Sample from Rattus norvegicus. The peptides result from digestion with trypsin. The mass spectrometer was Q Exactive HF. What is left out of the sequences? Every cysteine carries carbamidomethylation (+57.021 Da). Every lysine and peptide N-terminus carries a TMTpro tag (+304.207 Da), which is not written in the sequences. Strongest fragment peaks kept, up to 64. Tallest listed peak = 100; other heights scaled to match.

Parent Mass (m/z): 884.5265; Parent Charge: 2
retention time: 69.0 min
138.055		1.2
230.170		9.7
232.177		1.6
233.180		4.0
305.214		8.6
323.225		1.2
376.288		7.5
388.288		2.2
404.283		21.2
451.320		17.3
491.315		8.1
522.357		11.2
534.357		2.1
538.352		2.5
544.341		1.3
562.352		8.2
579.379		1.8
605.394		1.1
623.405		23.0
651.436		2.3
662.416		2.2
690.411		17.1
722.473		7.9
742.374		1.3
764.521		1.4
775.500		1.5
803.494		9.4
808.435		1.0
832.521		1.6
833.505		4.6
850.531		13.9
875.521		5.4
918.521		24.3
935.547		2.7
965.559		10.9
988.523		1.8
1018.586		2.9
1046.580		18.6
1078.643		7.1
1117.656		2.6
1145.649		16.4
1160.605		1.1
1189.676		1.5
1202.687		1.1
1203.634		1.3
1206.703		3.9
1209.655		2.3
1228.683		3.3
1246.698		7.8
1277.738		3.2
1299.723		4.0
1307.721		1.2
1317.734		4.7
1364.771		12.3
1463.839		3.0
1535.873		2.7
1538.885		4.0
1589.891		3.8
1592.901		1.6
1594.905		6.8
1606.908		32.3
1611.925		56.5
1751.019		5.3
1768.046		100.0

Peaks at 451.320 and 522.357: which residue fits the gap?
The spacing comes out at 71.037. That corresponds to alanine (A), residue mass 71.037.

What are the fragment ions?
305.21 -> tag ion, 376.29 -> a1, 404.28 -> b1, 451.32 -> y1, 491.32 -> b2, 522.36 -> y2, 534.36 -> a3, 544.34 -> b3-18, 562.35 -> b3, 605.39 -> y3-18, 623.41 -> y3, 662.42 -> a4, 690.41 -> b4, 722.47 -> y4, 775.50 -> a5, 803.49 -> b5, 832.52 -> y5-18, 833.51 -> y5-17, 850.53 -> y5, 875.52 -> precursor-18^2, 918.52 -> b6, 965.56 -> y6, 1018.59 -> a7, 1046.58 -> b7, 1078.64 -> y7, 1117.66 -> a8, 1145.65 -> b8, 1189.68 -> y8-17, 1206.70 -> y8, 1228.68 -> b9-18, 1246.70 -> b9, 1277.74 -> y9, 1299.72 -> b10-18, 1317.73 -> b10, 1364.77 -> y10, 1768.05 -> precursor

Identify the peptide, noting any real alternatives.
  VSAQLDQVTAK	very strong, 99%

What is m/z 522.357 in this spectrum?
m/z 522.357 represents y2, namely the last 2 residues (AK), charge 1+.

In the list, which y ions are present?
y1, y2, y3, y4, y5, y6, y7, y8, y9 and y10.

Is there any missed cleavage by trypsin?
No.

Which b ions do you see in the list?
b1, b2, b3, b4, b5, b6, b7, b8, b9 and b10.